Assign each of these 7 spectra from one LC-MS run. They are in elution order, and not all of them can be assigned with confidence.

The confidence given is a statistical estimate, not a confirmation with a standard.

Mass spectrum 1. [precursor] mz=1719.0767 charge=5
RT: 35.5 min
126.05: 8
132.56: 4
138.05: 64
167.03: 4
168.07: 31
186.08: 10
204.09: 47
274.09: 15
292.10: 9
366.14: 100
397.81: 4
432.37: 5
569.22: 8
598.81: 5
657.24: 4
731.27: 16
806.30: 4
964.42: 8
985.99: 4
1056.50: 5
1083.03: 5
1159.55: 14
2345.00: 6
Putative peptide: unidentified
Precursor neutral mass: 8590.347 Da

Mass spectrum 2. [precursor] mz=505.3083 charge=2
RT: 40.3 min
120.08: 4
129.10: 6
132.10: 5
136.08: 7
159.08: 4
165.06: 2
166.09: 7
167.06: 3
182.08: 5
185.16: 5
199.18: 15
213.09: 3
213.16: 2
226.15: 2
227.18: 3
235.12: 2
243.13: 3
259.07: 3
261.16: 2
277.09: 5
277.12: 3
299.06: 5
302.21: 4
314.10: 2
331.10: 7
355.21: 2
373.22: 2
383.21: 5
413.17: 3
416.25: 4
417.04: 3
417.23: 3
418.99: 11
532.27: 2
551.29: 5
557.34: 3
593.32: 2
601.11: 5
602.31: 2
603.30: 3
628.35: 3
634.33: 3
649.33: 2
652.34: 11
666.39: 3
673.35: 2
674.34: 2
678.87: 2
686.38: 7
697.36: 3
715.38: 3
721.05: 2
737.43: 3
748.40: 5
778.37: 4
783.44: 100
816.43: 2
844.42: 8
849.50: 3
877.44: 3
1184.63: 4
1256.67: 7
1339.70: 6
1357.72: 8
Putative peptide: LLPERPATL
Estimated confidence: 60%
Precursor neutral mass: 1008.602 Da
Annotated peaks: 132.10 y1; 199.18 a2; 227.18 b2; 551.29 PERPA internal; 557.34 y5; 652.34 PERPAT internal; 686.38 y6; 783.44 y7

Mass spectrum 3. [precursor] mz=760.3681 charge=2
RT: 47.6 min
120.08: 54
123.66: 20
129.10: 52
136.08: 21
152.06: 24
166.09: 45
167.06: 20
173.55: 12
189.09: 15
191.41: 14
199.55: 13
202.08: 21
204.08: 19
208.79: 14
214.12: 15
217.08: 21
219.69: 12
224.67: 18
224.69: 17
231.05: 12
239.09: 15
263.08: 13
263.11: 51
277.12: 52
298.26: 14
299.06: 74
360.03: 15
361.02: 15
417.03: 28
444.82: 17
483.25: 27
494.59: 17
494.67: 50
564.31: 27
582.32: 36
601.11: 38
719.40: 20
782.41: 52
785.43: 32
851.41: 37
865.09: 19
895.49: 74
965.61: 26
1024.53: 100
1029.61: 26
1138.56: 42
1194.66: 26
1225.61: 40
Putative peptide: [Gln->pyro-Glu]-QKDKVAELENSEF
Estimated confidence: 98%
Cleavages seen: 8 of 12; Source protein: Lymphocyte function-associated antigen 3 (CD58, P19256); Precursor neutral mass: 1518.722 Da
Annotated peaks: 120.08 immonium F; 166.09 y1; 277.12 y2-H2O; 483.25 b4; 564.31 b5-H2O; 582.32 b5; 782.41 b7; 895.49 b8; 1024.53 b9; 1138.56 b10; 1225.61 b11

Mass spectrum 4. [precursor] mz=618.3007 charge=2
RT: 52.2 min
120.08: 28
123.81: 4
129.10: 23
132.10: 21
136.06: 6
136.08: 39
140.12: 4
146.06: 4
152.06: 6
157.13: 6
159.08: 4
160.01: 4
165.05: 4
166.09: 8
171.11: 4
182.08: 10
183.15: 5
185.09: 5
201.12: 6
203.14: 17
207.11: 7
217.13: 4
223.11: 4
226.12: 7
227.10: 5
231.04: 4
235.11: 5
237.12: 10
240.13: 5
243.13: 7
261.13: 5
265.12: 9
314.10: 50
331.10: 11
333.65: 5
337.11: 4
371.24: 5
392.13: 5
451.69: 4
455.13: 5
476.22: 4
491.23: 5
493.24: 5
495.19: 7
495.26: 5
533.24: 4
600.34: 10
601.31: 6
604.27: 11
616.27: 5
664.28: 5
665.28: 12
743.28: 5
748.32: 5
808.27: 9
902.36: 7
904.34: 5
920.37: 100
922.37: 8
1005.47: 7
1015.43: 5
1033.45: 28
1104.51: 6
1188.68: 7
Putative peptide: APSGYQGSGDLAL
Estimated confidence: 95%
Cleavages seen: 6 of 12; Source protein: RAS protein activator like-3 (RASAL3, Q86YV0); Precursor neutral mass: 1234.587 Da
Annotated peaks: 132.10 y1; 136.08 immonium Y; 203.14 y2; 476.22 b5; 533.24 PSGYQ internal; 604.27 b6; 748.32 b8; 902.36 b10-H2O; 920.37 b10; 1005.47 a11; 1015.43 b11-H2O; 1033.45 b11; 1104.51 b12

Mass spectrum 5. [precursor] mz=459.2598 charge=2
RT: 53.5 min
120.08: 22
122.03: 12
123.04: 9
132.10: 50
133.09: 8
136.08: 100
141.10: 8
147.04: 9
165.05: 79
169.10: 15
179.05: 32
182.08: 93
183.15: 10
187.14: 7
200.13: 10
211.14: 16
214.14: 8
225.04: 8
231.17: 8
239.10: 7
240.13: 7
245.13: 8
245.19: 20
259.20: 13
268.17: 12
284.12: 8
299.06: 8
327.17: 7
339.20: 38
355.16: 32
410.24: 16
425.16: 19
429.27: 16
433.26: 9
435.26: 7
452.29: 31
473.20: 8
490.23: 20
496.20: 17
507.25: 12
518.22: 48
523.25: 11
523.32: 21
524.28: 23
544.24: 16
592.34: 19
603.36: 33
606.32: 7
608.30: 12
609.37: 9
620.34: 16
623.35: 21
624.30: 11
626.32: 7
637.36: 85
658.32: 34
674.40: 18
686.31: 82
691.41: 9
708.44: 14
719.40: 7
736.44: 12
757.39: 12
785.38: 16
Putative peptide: LPLQANVY
Estimated confidence: 90%
Cleavages seen: 5 of 7; Source protein: Alpha-mannosidase 2 (MAN2A1, Q16706); Precursor neutral mass: 916.505 Da
Annotated peaks: 136.08 immonium Y; 182.08 y1; 183.15 a2; 211.14 b2; 339.20 PLQ internal; 410.24 PLQA internal; 435.26 b4-NH3; 452.29 b4; 523.32 b5; 609.37 a6; 620.34 b6-NH3; 623.35 PLQANV internal; 637.36 b6; 708.44 a7; 736.44 b7

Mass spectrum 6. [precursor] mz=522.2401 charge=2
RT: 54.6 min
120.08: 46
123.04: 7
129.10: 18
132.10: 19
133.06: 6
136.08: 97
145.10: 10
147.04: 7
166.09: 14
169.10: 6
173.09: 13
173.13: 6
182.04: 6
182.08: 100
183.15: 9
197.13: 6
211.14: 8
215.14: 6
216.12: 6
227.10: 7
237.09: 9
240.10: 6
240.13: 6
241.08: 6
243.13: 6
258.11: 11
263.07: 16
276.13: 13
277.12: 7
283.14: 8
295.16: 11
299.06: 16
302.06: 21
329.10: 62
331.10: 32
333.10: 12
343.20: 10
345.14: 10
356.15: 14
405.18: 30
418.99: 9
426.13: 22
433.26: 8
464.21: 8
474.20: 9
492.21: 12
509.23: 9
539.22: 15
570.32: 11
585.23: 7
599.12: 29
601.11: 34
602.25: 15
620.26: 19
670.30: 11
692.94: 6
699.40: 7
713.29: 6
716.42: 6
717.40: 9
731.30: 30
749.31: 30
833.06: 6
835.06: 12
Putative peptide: TAGDFQEIY
Estimated confidence: 95%
Cleavages seen: 6 of 8; Source protein: Carnosine N-methyltransferase (CARNMT1, Q8N4J0); Precursor neutral mass: 1042.466 Da
Annotated peaks: 136.08 immonium Y; 145.10 a2; 173.09 b2; 182.08 y1; 295.16 y2; 345.14 b4; 405.18 FQE internal; 464.21 a5; 474.20 b5-H2O; 492.21 b5; 620.26 b6; 731.30 b7-H2O; 749.31 b7

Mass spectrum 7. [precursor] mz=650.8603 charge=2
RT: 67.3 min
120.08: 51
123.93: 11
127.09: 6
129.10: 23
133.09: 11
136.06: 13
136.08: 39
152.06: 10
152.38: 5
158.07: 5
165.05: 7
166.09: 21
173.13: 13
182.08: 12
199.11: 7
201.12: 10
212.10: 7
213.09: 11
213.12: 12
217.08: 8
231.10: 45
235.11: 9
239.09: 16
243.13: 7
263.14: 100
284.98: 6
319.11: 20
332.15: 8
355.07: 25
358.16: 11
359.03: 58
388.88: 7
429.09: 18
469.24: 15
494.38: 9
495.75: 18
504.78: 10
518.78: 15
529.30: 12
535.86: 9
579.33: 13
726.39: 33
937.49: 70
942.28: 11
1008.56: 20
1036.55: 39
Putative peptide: no reliable match
Precursor neutral mass: 1299.706 Da

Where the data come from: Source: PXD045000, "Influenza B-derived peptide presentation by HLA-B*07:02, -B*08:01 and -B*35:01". Organism: Homo sapiens. No protease step here; the peptides were measured undigested. The spectra were recorded on Q Exactive.